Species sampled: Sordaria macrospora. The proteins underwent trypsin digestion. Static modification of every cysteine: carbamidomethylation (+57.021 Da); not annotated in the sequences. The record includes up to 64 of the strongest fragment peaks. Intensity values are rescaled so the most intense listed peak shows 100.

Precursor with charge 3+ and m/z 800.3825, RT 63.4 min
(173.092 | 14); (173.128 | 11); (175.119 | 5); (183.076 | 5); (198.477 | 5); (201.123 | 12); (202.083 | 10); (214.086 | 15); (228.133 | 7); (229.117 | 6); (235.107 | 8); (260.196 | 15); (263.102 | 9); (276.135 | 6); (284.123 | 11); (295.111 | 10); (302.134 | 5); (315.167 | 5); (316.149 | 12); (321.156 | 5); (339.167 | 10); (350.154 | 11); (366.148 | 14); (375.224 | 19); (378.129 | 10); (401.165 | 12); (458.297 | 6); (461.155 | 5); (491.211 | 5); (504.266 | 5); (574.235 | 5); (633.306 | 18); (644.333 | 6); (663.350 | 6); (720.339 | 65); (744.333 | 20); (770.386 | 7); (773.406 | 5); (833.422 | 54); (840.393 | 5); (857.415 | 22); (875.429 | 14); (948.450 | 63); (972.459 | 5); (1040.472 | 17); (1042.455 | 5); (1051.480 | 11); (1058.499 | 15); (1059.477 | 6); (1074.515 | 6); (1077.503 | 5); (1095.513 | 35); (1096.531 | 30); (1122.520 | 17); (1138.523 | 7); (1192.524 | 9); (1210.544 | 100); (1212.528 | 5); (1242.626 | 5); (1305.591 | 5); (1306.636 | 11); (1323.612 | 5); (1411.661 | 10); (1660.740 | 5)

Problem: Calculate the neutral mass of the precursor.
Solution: The calculation (m/z − 1.00728) × 3 returns 2398.126 Da.

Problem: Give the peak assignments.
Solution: y2 +LK = 260.196; y3 +D = 375.224; y4 +E = 504.266; y5 +E = 633.306; y6 +S = 720.339; y7 +L = 833.422; y8 +D = 948.450; y9 +F = 1095.513; y10 +D = 1210.544; b3 +EAT = 302.134; b8 = 875.429; b15 2+ = 840.393; y9-H2O = 1077.503; y10-H2O = 1192.524; b2-H2O = 183.076; b3-H2O = 284.123; b7-H2O = 744.333; b8-H2O = 857.415; b10-H2O = 1058.499; b10-NH3 = 1059.477; a2 = 173.092; int. SL-CO = 173.128; int. SL = 201.123; int. SN = 202.083; int. NL = 228.133; int. LD = 229.117; int. DF-CO = 235.107; int. DF = 263.102; int. SNL = 315.167; int. SLD = 316.149; int. DFD = 378.129; int. LDFD = 491.211

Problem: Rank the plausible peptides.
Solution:
1. EATMKSNLNSLDFDLSEEDLK (prob. 99%)

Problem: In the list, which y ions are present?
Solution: y2, y3, y4, y5, y6, y7, y8, y9 and y10.

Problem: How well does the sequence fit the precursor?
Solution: The theoretical m/z is 800.3809, which gives an error of +2.0 ppm.

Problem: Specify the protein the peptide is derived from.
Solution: NADP-dependent oxidoreductase domain-containing protein (SMACR_04649, A0A8S8ZGR5), residues 386 to 406.

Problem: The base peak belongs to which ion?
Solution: The peak at m/z 1210.544 is the ion y10, which here means the last 10 residues (DFDLSEEDLK), charge 1+.